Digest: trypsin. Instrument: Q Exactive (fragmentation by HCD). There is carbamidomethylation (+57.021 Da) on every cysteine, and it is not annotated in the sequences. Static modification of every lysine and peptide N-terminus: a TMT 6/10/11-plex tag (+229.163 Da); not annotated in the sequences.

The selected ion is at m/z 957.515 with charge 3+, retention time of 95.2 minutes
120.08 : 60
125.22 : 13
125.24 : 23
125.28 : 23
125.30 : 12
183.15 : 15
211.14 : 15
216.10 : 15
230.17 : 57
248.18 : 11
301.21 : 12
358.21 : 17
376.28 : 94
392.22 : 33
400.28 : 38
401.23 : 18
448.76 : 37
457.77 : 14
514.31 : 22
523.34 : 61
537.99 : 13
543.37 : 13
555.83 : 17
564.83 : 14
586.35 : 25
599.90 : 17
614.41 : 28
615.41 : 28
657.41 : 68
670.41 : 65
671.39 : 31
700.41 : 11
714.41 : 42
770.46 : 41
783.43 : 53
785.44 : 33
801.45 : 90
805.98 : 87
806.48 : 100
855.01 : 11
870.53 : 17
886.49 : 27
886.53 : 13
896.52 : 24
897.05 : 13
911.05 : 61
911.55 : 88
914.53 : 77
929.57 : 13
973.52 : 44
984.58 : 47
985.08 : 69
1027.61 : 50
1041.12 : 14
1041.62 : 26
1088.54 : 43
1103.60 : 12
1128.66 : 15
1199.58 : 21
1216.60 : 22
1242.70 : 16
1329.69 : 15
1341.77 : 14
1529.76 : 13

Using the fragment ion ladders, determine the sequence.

Neutral precursor mass: 2869.523 Da, from m/z 957.515 at charge 3+.

Start at 19.018 (water plus a proton) and follow the y series from the C-terminus:
y1 376.28: +357.26 = K(+229.16)
y2 523.34: +147.06 = F
y3 670.41: +147.07 = F
y4 785.44: +115.03 = D
y5 886.49: +101.05 = T
y6 973.52: +87.03 = S
y7 1088.54: +115.02 = D
y8 1216.60: +128.06 = Q
y9 1329.69: +113.09 = L/I
y11 1529.76: +200.07 = a gap that could be A + E
Step from the final y ion to the whole peptide (MH+): 1340.77 = a gap, not read here

b series from the N-terminal end, starting value H+ (1.007):
b1 301.21: +300.20 = A with the terminal +229.16
b2 400.28: +99.07 = V
b3 586.35: +186.07 = W
b4 714.41: +128.06 = Q
b5 801.45: +87.04 = S
b6 914.53: +113.08 = L/I
b7 1027.61: +113.08 = L/I
b8 1128.66: +101.05 = T
b9 1242.70: +114.04 = N
b10 1341.77: +99.07 = V

Result: AVWQSLLTNV[gap 200.07]LQDSTDFFK, incomplete where a mass is shown. L = Leu or Ile.

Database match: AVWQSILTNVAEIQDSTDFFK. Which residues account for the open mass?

Gap 200.07 -> AE (200.080)
Calculated mass 2869.527 Da; observed 2869.523 Da.

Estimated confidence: near certain, 99%
Interpreted peaks: 120.08 is imm. F, 216.10 is int. QS, 230.17 is intact tag, 301.21 is b1, 376.28 is y1, 400.28 is b2, 523.34 is y2, 586.35 is b3, 670.41 is y3, 714.41 is b4, 783.43 is b5-H2O, 785.44 is y4, 801.45 is b5, 886.49 is y5, 886.53 is a6, 896.52 is b6-H2O, 914.53 is b6, 973.52 is y6, 1027.61 is b7, 1088.54 is y7, 1128.66 is b8, 1199.58 is y8-NH3, 1216.60 is y8, 1242.70 is b9, 1329.69 is y9, 1341.77 is b10, 1529.76 is y11